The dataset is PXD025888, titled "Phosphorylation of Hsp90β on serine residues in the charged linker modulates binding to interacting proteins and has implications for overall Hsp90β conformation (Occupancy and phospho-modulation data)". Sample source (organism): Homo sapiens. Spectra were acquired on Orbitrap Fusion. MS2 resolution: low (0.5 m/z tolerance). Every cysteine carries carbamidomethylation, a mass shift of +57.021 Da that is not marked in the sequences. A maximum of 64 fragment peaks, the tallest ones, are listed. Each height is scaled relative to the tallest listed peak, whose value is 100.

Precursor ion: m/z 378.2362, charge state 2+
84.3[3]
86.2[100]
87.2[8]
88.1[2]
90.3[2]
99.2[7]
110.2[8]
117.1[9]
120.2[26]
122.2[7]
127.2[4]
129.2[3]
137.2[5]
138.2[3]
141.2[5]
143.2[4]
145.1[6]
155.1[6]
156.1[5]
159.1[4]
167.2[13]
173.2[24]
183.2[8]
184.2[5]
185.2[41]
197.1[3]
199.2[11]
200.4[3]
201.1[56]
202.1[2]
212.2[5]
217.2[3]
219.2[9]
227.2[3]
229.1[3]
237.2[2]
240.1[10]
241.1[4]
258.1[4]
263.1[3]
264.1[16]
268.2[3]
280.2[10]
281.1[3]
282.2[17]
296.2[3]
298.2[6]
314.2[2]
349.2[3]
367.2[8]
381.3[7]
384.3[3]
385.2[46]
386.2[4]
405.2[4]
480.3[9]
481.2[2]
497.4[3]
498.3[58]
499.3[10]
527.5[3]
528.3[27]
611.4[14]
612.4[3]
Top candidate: GSLLSLR[+10.0083]
Probability correct: 99%
Modifications: a heavy SILAC label on R7; Chemical formula: C26[13C]6H60N6[15N]4O10; Error: +0.3 ppm; Bonds covered: 5 of 6; Protein match: Speckle targeted PIP5K1A-regulated poly(A) polymerase (TUT1, Q9H6E5); Taxon: Homo sapiens
Peak annotations:
| m/z | ion |
|---|---|
| 86.2 | immonium L/I |
| 117.1 | a2 |
| 127.2 | b2-H2O |
| 145.1 | b2 |
| 167.2 | y1-H2O |
| 185.2 | y1 |
| 240.1 | b3-H2O |
| 258.1 | b3 |
| 280.2 | y2-H2O |
| 298.2 | y2 |
| 367.2 | y3-H2O |
| 385.2 | y3 |
| 386.2 | y3 iso1 |
| 480.3 | y4-H2O |
| 481.2 | y4-H2O iso1 |
| 498.3 | y4 |
| 499.3 | y4 iso1 |
| 611.4 | y5 |
| 612.4 | y5 iso1 |